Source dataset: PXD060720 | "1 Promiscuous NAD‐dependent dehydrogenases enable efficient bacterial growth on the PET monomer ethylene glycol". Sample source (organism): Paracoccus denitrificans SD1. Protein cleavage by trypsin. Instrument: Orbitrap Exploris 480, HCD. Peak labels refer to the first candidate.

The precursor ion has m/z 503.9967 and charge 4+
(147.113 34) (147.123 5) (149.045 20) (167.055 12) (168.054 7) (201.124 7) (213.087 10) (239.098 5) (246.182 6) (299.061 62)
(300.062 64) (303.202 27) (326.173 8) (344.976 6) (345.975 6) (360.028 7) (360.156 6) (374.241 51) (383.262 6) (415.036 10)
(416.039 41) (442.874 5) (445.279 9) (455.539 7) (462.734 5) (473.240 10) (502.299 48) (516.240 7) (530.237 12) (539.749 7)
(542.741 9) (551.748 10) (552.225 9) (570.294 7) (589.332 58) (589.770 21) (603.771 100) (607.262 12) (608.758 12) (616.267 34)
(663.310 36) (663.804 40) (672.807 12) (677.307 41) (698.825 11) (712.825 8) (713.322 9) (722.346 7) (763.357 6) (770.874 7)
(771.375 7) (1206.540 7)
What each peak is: 147.113 y1, 246.182 y2, 303.202 y3, 374.241 y4, 445.279 y5, 502.299 y6, 589.332 y7, 551.748 y12(2+), 616.267 y13(2+), 672.807 y14(2+), 722.346 y15(2+), 770.874 y16(2+), 360.156 b3, 473.240 b4, 570.294 b5, 1206.540 b11, 542.741 y12-18(2+), 607.262 y13-18(2+), 663.804 y14-18(2+), 213.087 int(PD), 326.173 int(PDL), 771.375 y16(2+) 13C
Rank 1: FPDLPVIEGAEFASGAAGVK with a calcium ion in place of two protons (+37.947 Da); the site is not settled (very likely, 90%)
Protein's organism: Paracoccus denitrificans
Measured neutral mass: 2011.958 Da